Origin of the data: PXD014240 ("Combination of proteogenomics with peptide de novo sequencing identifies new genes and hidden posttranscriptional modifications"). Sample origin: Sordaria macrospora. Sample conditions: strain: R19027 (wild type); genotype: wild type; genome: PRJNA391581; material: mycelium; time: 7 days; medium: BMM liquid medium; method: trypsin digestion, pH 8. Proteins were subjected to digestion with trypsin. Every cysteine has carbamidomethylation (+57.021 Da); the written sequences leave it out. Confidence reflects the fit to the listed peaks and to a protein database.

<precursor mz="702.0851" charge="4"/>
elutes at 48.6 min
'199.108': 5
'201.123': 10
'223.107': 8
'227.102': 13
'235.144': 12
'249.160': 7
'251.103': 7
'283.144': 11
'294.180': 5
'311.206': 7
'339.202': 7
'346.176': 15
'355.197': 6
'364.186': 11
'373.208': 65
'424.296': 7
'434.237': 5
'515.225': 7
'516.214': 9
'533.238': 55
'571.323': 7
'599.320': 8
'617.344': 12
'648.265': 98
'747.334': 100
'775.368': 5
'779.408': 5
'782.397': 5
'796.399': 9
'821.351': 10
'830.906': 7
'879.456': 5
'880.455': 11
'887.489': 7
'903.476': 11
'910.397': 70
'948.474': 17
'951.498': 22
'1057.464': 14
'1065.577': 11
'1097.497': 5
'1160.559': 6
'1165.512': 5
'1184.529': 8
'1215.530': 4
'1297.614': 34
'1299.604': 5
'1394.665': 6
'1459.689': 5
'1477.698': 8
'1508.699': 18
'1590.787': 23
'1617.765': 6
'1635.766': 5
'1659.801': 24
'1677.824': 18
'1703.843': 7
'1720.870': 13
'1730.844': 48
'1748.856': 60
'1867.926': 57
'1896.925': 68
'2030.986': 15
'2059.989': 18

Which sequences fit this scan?
1. ISYLTEQTSHHPPVSAFYVDCPEK (confidence 0.99)

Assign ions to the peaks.
y3 at 373.208 | y4 at 533.238 | y5 at 648.265 | y6 at 747.334 | y7 at 910.397 | y8 at 1057.464 | y10 at 1215.530 | y13 at 1508.699 | b2 at 201.123 | b3 at 364.186 | b10 at 1160.559 | b11 at 1297.614 | b12 at 1394.665 | b14 at 1590.787 | b15 at 1677.824 | b16 at 1748.856 | b17(2+) at 948.474 | y3-18 at 355.197 | y4-18 at 515.225 | y4-17 at 516.214 | b3-18 at 346.176 | b15-18 at 1659.801 | b15-17(2+) at 830.906 | b16-18 at 1730.844 | a16 at 1720.870 | internal-PE-28 at 199.108 | internal-SY-28 at 223.107 | internal-PE at 227.102 | internal-SY at 251.103 | internal-PPV at 294.180 | internal-PPVSAF at 599.320

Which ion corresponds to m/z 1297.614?
At m/z 1297.614 the ion is b11, which denotes the first 11 residues (ISYLTEQTSHH), charge 1+.